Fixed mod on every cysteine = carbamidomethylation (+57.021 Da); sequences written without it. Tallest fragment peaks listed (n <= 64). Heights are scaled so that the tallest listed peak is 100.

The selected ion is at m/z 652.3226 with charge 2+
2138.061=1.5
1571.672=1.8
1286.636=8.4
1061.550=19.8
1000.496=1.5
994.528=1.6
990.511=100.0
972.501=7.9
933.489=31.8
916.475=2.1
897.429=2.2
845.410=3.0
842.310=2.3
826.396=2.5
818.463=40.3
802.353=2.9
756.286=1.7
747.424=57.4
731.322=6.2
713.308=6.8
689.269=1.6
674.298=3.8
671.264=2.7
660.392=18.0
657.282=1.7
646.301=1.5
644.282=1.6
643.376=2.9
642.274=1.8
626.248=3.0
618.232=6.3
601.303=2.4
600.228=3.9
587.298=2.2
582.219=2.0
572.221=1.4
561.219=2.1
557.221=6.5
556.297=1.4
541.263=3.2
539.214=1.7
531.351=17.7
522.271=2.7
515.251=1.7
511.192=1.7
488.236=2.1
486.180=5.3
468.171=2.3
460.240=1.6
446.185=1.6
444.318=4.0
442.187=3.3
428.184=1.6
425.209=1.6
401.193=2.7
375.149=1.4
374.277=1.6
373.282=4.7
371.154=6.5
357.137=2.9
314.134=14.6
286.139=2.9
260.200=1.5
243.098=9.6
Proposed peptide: (+27.99)-DVAGDASESALLK (highly likely, 85%)
Modifications: formylation on the N-terminus | Calculated monoisotopic mass: 1302.6303 Da | Precursor mass error: +0.2 ppm | Cleavages seen: 10 of 12 | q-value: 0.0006 | Protein match: Sodium/potassium-transporting ATPase subunit alpha-3 (Atp1a3, Q6PIC6) | Location: 436-448 | Taxon: Mus musculus | Precursor neutral mass: 1302.631 Da | Residues whose order the peaks leave open: D1-V2, L12-K13
Fragment ions:
ion	m/z
b2	243.10
y2	260.20
a3	286.14
b3	314.13
b4	371.15
y3	373.28
ASES internal	375.15
y4	444.32
b5-H2O	468.17
b5	486.18
y11-H2O(2+)	522.27
y5	531.35
b6-H2O	539.21
b6	557.22
b7-H2O	626.25
y6	660.39
y7	747.42
y8	818.46
b9-H2O	842.31
y9	933.49
y10-H2O	972.50
y10	990.51
y11	1061.55

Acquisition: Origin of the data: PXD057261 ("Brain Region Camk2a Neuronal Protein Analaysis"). This one is from Mus musculus. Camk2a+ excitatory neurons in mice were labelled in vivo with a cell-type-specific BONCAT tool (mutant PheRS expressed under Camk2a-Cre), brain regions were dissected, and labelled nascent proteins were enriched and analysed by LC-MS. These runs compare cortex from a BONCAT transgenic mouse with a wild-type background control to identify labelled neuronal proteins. Sample conditions: extract: BONCAT-labelled protein enrichment (DBCO beads). Enzymatic digestion was performed using trypsin. MS used: timsTOF Pro.